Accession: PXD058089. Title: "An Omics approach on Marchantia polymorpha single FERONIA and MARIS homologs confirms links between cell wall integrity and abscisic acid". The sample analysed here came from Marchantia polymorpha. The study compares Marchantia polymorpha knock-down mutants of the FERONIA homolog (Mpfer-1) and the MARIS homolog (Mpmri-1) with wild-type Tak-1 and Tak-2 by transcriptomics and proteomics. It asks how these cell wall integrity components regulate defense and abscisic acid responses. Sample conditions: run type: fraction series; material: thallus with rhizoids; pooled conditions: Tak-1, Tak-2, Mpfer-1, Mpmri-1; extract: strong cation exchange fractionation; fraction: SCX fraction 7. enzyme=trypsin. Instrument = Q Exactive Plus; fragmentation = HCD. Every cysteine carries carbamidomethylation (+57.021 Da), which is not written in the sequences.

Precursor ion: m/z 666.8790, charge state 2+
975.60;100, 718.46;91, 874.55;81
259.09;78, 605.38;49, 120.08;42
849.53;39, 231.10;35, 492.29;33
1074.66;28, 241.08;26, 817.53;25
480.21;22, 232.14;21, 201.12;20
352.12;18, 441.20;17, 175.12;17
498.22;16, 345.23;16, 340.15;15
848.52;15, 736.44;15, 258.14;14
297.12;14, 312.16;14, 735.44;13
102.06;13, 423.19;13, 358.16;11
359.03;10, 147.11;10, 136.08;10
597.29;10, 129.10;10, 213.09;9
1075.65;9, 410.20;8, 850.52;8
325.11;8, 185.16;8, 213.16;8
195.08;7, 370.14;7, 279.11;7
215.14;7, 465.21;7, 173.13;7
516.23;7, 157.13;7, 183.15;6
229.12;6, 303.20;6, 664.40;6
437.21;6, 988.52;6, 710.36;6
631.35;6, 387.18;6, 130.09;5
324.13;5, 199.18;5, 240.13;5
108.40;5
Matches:
* EEVTGVILFIGR (0.99)
Calculated mass: 1331.7449 Da
Precursor error: -1.1 ppm
Intensity explained: 70%
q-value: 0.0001
From protein: Serpin domain-containing protein (Mp_1g00380, A0AAF6AJY0)
Residues: 374-385
Peak assignments:
175.12  y1+
232.14  y2+
345.23  y3+
492.29  y4+
605.38  y5+
718.46  y6+
817.53  y7+
874.55  y8+
975.60  y9+
1074.66  y10+
259.09  b2+
358.16  b3+
516.23  b5+
988.52  b9+
241.08  b2-H2O+
340.15  b3-H2O+
441.20  b4-H2O+
498.22  b5-H2O+
597.29  b6-H2O+
102.06  a1+
231.10  a2+
173.13  VT-CO internal
185.16  VI-CO internal
201.12  VT internal
213.16  VI internal
229.12  EV internal
240.13  VTG-H2O internal
258.14  VTG internal
387.18  EVTG internal
120.08  immonium F